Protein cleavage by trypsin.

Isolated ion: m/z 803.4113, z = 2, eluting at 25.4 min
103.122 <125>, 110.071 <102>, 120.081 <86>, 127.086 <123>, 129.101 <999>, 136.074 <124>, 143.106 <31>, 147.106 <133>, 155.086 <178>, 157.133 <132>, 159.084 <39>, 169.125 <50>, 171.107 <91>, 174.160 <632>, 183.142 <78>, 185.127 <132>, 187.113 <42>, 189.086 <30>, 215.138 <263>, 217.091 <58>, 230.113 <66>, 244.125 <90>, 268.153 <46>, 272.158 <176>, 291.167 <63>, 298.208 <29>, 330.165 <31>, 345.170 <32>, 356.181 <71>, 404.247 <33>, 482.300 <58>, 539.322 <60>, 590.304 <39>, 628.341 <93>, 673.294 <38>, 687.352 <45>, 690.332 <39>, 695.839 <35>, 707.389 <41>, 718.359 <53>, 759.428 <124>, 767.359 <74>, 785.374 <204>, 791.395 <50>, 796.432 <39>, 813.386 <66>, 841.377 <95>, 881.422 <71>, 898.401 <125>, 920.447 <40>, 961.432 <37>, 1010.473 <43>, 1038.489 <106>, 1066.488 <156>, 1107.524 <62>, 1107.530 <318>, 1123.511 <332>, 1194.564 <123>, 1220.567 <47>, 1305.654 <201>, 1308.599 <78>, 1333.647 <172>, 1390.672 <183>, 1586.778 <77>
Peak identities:
ion	m/z
y1-H2O+	129.101
immonium Y	136.074
a2+	157.133
b2+	185.127
b3+	298.208
y5+	590.304
y6+	718.359
y7+	881.422
y8+	1010.473
y9+	1107.530
y10+	1194.564
y11+	1308.599
Best hit: ALLNSPEYQNSLEK - 99%
Molecular formula: C70H112N18O25
Monoisotopic mass: 1604.8046 Da
Intensity explained: 29%
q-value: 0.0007
Observed mass: 1604.808 Da
Order taken from the database: A1-L2, N10-K14